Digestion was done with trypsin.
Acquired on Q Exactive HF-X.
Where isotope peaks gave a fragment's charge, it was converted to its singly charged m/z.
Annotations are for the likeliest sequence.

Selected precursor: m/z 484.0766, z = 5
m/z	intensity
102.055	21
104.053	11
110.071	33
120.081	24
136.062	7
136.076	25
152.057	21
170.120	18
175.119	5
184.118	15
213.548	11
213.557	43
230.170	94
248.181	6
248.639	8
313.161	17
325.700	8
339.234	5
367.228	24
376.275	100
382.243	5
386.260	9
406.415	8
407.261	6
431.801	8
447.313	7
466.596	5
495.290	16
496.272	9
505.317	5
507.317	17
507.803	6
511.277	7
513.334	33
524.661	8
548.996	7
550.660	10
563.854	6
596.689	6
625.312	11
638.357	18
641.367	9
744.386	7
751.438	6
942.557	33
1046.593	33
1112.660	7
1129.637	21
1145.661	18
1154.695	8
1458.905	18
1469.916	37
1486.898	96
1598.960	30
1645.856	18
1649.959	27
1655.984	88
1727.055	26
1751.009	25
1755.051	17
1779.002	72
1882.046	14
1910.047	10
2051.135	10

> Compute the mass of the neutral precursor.
Multiplying (m/z − 1.00728) by 5 gives a neutral mass of 2415.347 Da.

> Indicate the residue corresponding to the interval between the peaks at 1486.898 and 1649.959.
It works out to 163.061, which fits tyrosine (Y) (residue mass 163.063).

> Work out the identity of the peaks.
y1	376.275
y2	507.317
y3	638.357
y7 3+	548.996
b1	367.228
b1 2+	184.118
b2	496.272
b2 2+	248.639
b3	625.312
b3 2+	313.161
b5	1129.637
b6	1486.898
b7	1649.959
b7 3+	550.660
b8	1779.002
b9	1910.047
a1	339.234
a6	1458.905
a8	1751.009
a9	1882.046
immonium E	102.055
immonium M	104.053
immonium H	110.071
immonium F	120.081
immonium Y	136.076
intact tag	230.170

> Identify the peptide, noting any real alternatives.
[TMT6plex]-HEEFK[TMT6plex]K[TMT6plex]YEMMK[TMT6plex]
Confidence: very strong
Alternative assignments: -

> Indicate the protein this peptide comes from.
Nucleobindin-2 (NUCB2, P80303), residues 174 to 184.

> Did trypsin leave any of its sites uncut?
The number of missed sites is 2: after K5 and K6.